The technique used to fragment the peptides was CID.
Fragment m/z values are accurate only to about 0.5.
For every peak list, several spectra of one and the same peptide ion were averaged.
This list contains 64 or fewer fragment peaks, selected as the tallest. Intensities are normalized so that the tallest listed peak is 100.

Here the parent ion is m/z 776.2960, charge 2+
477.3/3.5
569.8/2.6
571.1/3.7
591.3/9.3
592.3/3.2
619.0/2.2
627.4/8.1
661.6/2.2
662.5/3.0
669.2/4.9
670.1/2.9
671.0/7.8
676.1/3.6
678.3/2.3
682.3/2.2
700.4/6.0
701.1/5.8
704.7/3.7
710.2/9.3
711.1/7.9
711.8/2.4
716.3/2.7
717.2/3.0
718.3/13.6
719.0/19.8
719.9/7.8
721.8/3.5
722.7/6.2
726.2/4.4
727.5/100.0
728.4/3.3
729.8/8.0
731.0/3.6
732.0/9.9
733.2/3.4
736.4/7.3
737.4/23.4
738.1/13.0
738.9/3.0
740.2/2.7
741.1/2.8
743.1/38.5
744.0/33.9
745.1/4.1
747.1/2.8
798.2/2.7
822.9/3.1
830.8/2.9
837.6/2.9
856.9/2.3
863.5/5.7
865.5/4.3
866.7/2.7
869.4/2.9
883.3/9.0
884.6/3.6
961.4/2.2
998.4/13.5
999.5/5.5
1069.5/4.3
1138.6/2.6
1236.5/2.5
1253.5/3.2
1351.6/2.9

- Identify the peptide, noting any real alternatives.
  ISDS(ph)ADEYNNSEK
ID confidence: high

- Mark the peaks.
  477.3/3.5 y4
569.8/2.6 n/a
571.1/3.7 b6-H3PO4
591.3/9.3 y5
592.3/3.2 y5 isotope
619.0/2.2 n/a
627.4/8.1 y11-H3PO4++
661.6/2.2 n/a
662.5/3.0 n/a
669.2/4.9 b6
670.1/2.9 n/a
671.0/7.8 n/a
676.1/3.6 n/a
678.3/2.3 n/a
682.3/2.2 n/a
700.4/6.0 b7-H3PO4
701.1/5.8 n/a
704.7/3.7 n/a
710.2/9.3 n/a
711.1/7.9 n/a
711.8/2.4 n/a
716.3/2.7 n/a
717.2/3.0 n/a
718.3/13.6 n/a
719.0/19.8 n/a
719.9/7.8 n/a
721.8/3.5 n/a
722.7/6.2 n/a
726.2/4.4 n/a
727.5/100.0 p-H3PO4++
728.4/3.3 n/a
729.8/8.0 n/a
731.0/3.6 n/a
732.0/9.9 n/a
733.2/3.4 n/a
736.4/7.3 y6-H2O
737.4/23.4 y6-NH3
738.1/13.0 n/a
738.9/3.0 n/a
740.2/2.7 n/a
741.1/2.8 n/a
743.1/38.5 n/a
744.0/33.9 n/a
745.1/4.1 n/a
747.1/2.8 n/a
798.2/2.7 b7
822.9/3.1 n/a
830.8/2.9 n/a
837.6/2.9 n/a
856.9/2.3 n/a
863.5/5.7 b8-H3PO4
865.5/4.3 y7-H2O
866.7/2.7 n/a
869.4/2.9 n/a
883.3/9.0 y7
884.6/3.6 n/a
961.4/2.2 b8
998.4/13.5 y8
999.5/5.5 y8 isotope
1069.5/4.3 y9
1138.6/2.6 y10-H3PO4
1236.5/2.5 y10
1253.5/3.2 y11-H3PO4
1351.6/2.9 y11

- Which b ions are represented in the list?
  b6, b7 and b8.

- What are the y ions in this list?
  y4, y5, y7, y8, y9, y10 and y11.

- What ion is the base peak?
  Assignment for m/z 727.5: p-H3PO4++, i.e. the whole peptide after loss of phosphoric acid.

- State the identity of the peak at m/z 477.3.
  m/z 477.3: y4, the last 4 residues (NSEK), charge 1+.